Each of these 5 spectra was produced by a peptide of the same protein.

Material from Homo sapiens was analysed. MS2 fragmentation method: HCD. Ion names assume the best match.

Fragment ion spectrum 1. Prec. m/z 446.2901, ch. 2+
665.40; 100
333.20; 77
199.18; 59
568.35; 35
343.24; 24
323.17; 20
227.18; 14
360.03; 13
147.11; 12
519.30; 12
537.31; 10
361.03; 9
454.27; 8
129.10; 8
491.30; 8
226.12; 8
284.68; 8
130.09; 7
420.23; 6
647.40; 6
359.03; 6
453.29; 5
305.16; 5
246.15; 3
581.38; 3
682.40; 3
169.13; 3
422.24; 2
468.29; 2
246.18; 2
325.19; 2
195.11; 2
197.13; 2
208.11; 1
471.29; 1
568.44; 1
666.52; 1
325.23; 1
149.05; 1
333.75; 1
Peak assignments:
ion	m/z
y(1) +K	147.11
y(2) +V	246.18
y(3) +P	343.24
y(4) +Q	471.29
y(5) +P	568.35
y(5)++	284.68
y(6) +P	665.40
y(6)++	333.20
b(2) +LL	227.18
y(1)-H2O	129.10
y(1)-NH3	130.09
y(3)-H2O	325.23
y(4)-H2O	453.29
y(4)-NH3	454.27
a(2)	199.18
internal-PV-CO	169.13
internal-PP	195.11
internal-PV	197.13
internal-PQ	226.12
internal-PPQ	323.17
internal-QPV	325.19
internal-PPQP	420.23
internal-PQPV	422.24
internal-PPQPV	519.30
Top candidate: LLPPQPVK - high, 99%

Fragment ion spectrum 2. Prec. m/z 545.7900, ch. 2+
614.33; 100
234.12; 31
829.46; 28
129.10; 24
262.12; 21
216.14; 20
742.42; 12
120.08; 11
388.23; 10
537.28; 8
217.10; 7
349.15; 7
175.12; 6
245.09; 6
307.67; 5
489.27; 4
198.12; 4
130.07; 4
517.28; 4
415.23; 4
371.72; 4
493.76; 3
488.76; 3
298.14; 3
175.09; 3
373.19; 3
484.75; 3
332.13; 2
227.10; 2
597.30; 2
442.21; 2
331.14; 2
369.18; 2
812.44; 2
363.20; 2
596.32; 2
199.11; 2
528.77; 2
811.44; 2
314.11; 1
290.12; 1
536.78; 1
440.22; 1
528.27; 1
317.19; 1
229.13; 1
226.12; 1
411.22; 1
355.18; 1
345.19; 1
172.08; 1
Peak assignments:
ion	m/z
y(1) +R	175.12
y(3) +AA	317.19
y(4) +A	388.23
y(5) +E	517.28
y(6) +P	614.33
y(6)++	307.67
y(7) +K	742.42
y(7)++	371.72
y(8) +S	829.46
y(8)++	415.23
y(9)++ +F	488.76
b(2) +NF	262.12
b(3) +S	349.15
y(2)-NH3	229.13
y(6)-H2O	596.32
y(6)-NH3	597.30
y(7)-NH3++	363.20
y(8)-H2O	811.44
y(8)-NH3	812.44
b(2)-NH3	245.09
b(3)-H2O	331.14
b(3)-NH3	332.13
a(2)	234.12
p-H2O++	536.78
p-NH3++	537.28
internal-SK-H2O	198.12
internal-PE-CO	199.11
internal-SK	216.14
internal-PE	227.10
internal-PEA	298.14
internal-PEAA	369.18
internal-PEAAA	440.22
Imm-F	120.08
Top candidate: NFSKPEAAAR - high, 99%

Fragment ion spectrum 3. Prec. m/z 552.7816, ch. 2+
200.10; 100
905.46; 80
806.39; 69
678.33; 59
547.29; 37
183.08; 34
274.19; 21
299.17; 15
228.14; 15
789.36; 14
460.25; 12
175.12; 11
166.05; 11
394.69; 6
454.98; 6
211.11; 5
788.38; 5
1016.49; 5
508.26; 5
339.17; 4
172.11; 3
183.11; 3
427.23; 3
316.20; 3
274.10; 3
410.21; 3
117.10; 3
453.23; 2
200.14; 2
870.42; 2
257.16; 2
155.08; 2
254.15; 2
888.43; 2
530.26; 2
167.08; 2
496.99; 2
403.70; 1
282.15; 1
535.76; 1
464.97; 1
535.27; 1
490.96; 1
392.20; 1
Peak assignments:
ion	m/z
y(1) +R	175.12
y(2) +V	274.19
y(4) +GE	460.25
y(5) +S	547.29
y(6) +M	678.33
y(7) +Q	806.39
y(7)++	403.70
y(8) +V	905.46
y(8)++	453.23
b(2) +AQ	200.10
b(3) +V	299.17
b(4) +Q	427.23
y(2)-NH3	257.16
y(5)-NH3	530.26
y(7)-H2O	788.38
y(7)-NH3	789.36
y(7)-H2O++	394.69
y(8)-NH3	888.43
y(9)-NH3	1016.49
y(9)-H2O++	508.26
b(2)-NH3	183.08
b(3)-NH3	282.15
b(4)-NH3	410.21
a(2)	172.11
internal-QV-CO	200.14
internal-QV	228.14
internal-SGE	274.10
Top candidate: AQVQMSGEVR - high, 99%

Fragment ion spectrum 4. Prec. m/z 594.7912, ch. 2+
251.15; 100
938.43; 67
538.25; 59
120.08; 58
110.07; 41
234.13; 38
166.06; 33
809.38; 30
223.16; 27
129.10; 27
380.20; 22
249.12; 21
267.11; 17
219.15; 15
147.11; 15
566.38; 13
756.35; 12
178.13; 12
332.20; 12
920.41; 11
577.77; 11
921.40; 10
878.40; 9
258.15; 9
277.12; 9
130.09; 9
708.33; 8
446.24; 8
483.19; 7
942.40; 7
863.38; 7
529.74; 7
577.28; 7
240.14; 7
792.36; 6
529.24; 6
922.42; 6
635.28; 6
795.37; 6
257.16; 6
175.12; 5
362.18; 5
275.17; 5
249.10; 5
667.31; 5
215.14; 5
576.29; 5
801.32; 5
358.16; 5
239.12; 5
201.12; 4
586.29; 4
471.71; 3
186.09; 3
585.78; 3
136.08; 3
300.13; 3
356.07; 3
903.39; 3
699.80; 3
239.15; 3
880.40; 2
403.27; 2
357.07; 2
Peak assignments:
ion	m/z
y(1) +K	147.11
y(2) +Q	275.17
y(3) +G	332.20
y(4) +N	446.24
y(6) +DF	708.33
y(7) +T	809.38
y(8) +E	938.43
y(9)++ +H	538.25
b(2) +LH	251.15
b(3) +E	380.20
y(1)-H2O	129.10
y(1)-NH3	130.09
y(2)-H2O	257.16
y(2)-NH3	258.15
y(7)-NH3	792.36
y(8)-H2O	920.41
y(8)-NH3	921.40
y(9)-H2O++	529.24
b(3)-H2O	362.18
a(2)	223.16
p-H2O++	585.78
internal-HE-CO	239.12
internal-HE-H2O	249.10
internal-HE	267.11
internal-NGQ	300.13
internal-HETD	483.19
Imm-H	110.07
Imm-F	120.08
y(9)-H2O++ iso1	529.74
Top candidate: LHETDFNGQK - high, 99%

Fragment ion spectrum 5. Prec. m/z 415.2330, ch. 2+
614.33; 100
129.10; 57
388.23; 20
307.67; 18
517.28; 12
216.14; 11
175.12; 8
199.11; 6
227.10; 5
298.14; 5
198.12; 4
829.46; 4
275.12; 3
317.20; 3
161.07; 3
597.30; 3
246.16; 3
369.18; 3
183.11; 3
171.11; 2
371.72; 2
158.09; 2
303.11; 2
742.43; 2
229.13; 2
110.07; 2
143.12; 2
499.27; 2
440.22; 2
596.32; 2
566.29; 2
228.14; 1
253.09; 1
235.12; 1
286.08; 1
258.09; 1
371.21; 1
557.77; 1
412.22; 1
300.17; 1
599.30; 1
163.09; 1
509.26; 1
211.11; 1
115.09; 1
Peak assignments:
ion	m/z
y(1) +R	175.12
y(2) +A	246.16
y(3) +A	317.20
y(4) +A	388.23
y(5) +E	517.28
y(6) +P	614.33
y(6)++	307.67
y(7) +K	742.43
y(7)++	371.72
b(2) +SK	216.14
y(1)-NH3	158.09
y(2)-NH3	229.13
y(3)-NH3	300.17
y(4)-NH3	371.21
y(5)-H2O	499.27
y(6)-H2O	596.32
y(6)-NH3	597.30
b(2)-H2O	198.12
b(2)-NH3	199.11
p	829.46
internal-PE	227.10
internal-PEA	298.14
internal-PEAA	369.18
internal-PEAAA	440.22
Top candidate: SKPEAAAR - high, 99%

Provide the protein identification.
Calcipressin-3 (RCAN3, Q9UKA8).

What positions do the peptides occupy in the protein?
NFSKPEAAAR (93-102), SKPEAAAR (95-102), LHETDFNGQK (107-116), AQVQMSGEVR (122-131), LLPPQPVK (136-143).

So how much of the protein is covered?
In residues: 38 of 241, or 16%.